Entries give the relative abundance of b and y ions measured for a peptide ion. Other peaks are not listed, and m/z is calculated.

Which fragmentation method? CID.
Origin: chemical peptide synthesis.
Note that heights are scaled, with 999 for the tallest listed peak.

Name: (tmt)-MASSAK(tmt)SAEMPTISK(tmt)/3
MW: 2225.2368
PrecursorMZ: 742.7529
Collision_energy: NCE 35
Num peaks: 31
361.211 70 b1
376.276 100 y1
387.750 30 y5++
432.248 50 b2
463.308 190 y2
517.791 120 y7++
519.280 50 b3
553.310 20 y8++
561.323 80 b7++
576.392 90 y3
596.842 230 b8++
606.312 40 b4
661.363 829 b9++
677.440 110 y4
726.883 999 b10++
774.492 669 y5
775.410 270 b11++
810.973 30 y11++
825.933 130 b12++
854.489 30 y12++
882.475 110 b13++
898.005 100 y13++
905.533 240 y6
925.991 100 b14++
933.524 240 y14++
1034.575 70 y7
1034.607 719 b6
1105.612 50 y8
1192.676 40 b8
1321.719 30 b9
1452.759 50 b10

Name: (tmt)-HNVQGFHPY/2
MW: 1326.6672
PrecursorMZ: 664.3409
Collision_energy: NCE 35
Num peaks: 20
279.134 370 y2
354.703 40 b4++
367.229 40 b1
374.674 10 y6++
383.214 150 b5++
416.193 60 y3
456.748 70 b6++
481.272 50 b2
525.278 999 b7++
563.261 20 y4
573.804 440 b8++
580.340 110 b3
620.283 50 y5
708.399 140 b4
748.341 20 y6
765.421 110 b5
847.410 20 y7
912.489 769 b6
961.453 50 y8
1049.548 719 b7

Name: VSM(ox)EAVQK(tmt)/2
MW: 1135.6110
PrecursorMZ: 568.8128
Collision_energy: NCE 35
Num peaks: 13
334.143 20 b3
376.276 569 y1
402.245 10 y5++
463.186 140 b4
475.763 270 y6++
504.334 999 y2
519.279 180 y7++
534.223 370 b5
603.403 410 y3
633.291 500 b6
674.440 190 y4
761.350 300 b7
803.482 70 y5

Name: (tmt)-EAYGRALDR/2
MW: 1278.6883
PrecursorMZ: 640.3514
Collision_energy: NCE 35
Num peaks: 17
290.146 10 y2
359.213 130 b1
403.230 30 y3
425.730 10 y7++
430.250 40 b2
461.249 70 y8++
474.267 40 y4
495.782 30 b7++
553.296 839 b8++
593.313 50 b3
650.335 20 b4
806.436 40 b5
850.453 10 y7
877.473 10 b6
921.490 30 y8
990.557 20 b7
1105.584 999 b8

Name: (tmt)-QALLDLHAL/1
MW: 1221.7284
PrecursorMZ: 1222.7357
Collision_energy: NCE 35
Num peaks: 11
358.229 30 b1
429.266 70 b2
542.350 110 b3
655.434 130 b4
681.393 10 y6
770.461 889 b5
794.477 20 y7
865.514 230 y8
883.545 579 b6
1020.604 629 b7
1091.641 999 b8

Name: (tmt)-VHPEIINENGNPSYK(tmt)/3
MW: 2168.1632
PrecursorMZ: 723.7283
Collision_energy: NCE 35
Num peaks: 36
329.239 109 b1
346.700 327 b4++
362.216 527 y4++
376.276 708 y1
403.242 545 b5++
419.237 73 y5++
459.784 400 b6++
466.298 708 b2
504.769 18 y7++
516.806 618 b7++
539.339 963 y2
563.350 36 b3
569.291 91 y8++
581.327 999 b8++
626.371 726 y3
638.348 836 b9++
666.859 890 b10++
682.854 73 y10++
692.393 309 b4
772.407 200 b12++
805.477 472 b5
815.923 164 b13++
837.467 254 y5
852.444 200 y13++
894.488 363 y6
897.455 218 b14++
918.561 818 b6
920.973 91 y14++
1008.531 200 y7
1032.604 200 b7
1137.574 73 y8
1161.646 127 b8
1251.617 73 y9
1275.689 18 b9
1332.711 54 b10
1446.754 145 b11

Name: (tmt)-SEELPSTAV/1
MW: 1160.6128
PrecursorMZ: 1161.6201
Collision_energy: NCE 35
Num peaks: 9
446.245 130 b2
474.256 30 y5
575.287 709 b3
587.340 20 y6
688.371 999 b4
785.424 60 b5
872.456 110 b6
973.504 270 b7
1044.541 390 b8